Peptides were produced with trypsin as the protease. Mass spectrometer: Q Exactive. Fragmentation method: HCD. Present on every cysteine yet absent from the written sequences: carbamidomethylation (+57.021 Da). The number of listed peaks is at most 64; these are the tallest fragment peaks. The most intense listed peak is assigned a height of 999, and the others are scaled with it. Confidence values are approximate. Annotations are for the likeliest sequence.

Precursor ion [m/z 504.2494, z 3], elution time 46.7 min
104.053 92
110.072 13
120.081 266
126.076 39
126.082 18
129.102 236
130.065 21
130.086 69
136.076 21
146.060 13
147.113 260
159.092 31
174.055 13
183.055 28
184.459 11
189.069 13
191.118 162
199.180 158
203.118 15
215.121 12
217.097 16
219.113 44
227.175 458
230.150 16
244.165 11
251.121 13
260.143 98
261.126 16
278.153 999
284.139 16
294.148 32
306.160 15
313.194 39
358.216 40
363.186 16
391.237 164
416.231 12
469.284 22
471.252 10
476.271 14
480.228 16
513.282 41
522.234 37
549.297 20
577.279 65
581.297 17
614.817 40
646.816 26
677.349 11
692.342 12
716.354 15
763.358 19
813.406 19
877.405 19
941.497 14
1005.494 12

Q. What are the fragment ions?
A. y1 = 147.113, y2 = 294.148, y3 = 480.228, y4 = 577.279, y5 = 763.358, y6 = 877.405, y7 = 1005.494, y9^2 = 581.297, y10^2 = 646.816, b2 = 219.113, y1-H2O = 129.102, y1-NH3 = 130.086, y2-CH4SO = 230.150, y3-CH4SO = 416.231, y4-CH4SO = 513.282, y6-CH4SO = 813.406, y7-CH4SO = 941.497, y9-CH4SO^2 = 549.297, y10-CH4SO^2 = 614.817, a2 = 191.118, imm M = 104.053, imm F = 120.081, imm W = 159.092

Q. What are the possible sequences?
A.
* AFMGVKNWPWM[Oxidation]K | 0.98

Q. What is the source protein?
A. Myosin-6 (MYH6, P13533), residues 822 to 833 (shared; other genes: 1).

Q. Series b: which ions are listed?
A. b2.

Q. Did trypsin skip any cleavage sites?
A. Count: 1. Location: after K6.